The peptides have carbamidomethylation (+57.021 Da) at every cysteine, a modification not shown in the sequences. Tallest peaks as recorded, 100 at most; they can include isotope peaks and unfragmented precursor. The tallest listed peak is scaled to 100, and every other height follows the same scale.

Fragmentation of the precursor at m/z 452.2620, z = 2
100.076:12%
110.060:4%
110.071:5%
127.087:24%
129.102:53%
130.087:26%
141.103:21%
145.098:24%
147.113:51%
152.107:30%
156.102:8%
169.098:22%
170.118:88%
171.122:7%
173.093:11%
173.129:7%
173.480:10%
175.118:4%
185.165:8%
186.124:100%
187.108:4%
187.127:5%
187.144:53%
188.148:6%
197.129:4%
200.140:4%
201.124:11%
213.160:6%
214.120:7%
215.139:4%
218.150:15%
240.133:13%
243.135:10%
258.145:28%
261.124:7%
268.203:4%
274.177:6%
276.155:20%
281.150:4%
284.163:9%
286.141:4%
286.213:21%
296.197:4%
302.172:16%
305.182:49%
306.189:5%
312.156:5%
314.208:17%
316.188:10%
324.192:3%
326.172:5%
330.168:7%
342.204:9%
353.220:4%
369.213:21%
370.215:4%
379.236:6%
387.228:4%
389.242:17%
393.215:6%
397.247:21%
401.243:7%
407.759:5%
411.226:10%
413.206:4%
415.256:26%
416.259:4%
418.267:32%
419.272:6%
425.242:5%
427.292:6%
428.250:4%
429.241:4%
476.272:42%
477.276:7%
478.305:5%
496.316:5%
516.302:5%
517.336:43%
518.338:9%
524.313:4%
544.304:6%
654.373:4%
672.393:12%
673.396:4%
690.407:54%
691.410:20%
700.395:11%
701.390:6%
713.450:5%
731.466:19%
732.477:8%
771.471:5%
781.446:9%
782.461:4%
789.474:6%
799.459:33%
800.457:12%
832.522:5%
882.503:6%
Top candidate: NVK[hydroxyisobutyryl]SLEK (confidence 90%)
Calculated mass: 902.5073 Da | Intensity explained: 38% | Bonds covered: 6 of 6 | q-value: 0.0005 | From protein: Small ribosomal subunit protein uS10 (Rps20, P60867) | Protein positions: 28-34 | Organism: Mus musculus | Observed mass: 902.509 Da | Residues whose order the peaks leave open: none
Peaks accounted for:
m/z 129.10: y1-H2O
m/z 130.09: y1-NH3
m/z 147.11: y1
m/z 186.12: a2
m/z 187.13: a2 iso1
m/z 214.12: b2
m/z 258.15: b4++
m/z 276.16: y2
m/z 312.16: int. SLE-H2O
m/z 330.17: int. SLE
m/z 389.24: y3
m/z 397.25: int. K[hydroxyisobutyryl]SL-H2O
m/z 401.24: int. VK[hydroxyisobutyryl]S
m/z 411.23: b3-NH3
m/z 415.26: int. K[hydroxyisobutyryl]SL
m/z 416.26: int. K[hydroxyisobutyryl]SL iso1
m/z 428.25: b3
m/z 476.27: y4
m/z 477.28: y4 iso1
m/z 672.39: y5-H2O
m/z 673.40: y5-H2O iso1
m/z 690.41: y5
m/z 691.41: y5 iso1
m/z 771.47: y6-H2O
m/z 789.47: y6

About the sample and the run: Origin (species): Mus musculus. Brain tissue lysed in 8 M urea, reduced, alkylated, trypsin digested; lactylpeptides enriched with pan anti-lactyllysine antibody beads; nanoLC (EASY-nLC 1000, 15 cm C18) on Q Exactive Plus, DDA top 12. enzyme=trypsin. Fragment spectra were generated by HCD and measured on Q Exactive Plus.